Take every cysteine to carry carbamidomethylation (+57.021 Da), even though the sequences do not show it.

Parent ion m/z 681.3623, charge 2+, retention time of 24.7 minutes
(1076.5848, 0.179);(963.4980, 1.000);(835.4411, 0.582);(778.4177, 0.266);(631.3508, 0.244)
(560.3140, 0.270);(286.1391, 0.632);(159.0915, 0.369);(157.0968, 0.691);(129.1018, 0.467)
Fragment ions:
560.31: y5
631.35: y6
778.42: y7
835.44: y8
963.50: y10
1076.58: y11
157.10: b2
286.14: b3
129.10: a2
First choice: GVEIGAGFASVAQR
Certainty: almost certain
Monoisotopic mass: 1360.7099 Da | Precursor mass error: +0.1 ppm | Explained intensity: 92% | Backbone bonds with an ion: 7 of 13 | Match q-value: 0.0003 | Precursor neutral mass: 1360.710 Da | Residues the ladder does not order: G1-V2, G5-A6, S10-R14

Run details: Sample conditions: material: biological traces on historical clothing; extract: SDS-PAGE single band, trypsin digest. Proteins were cut into peptides with trypsin. Run on Orbitrap Astral.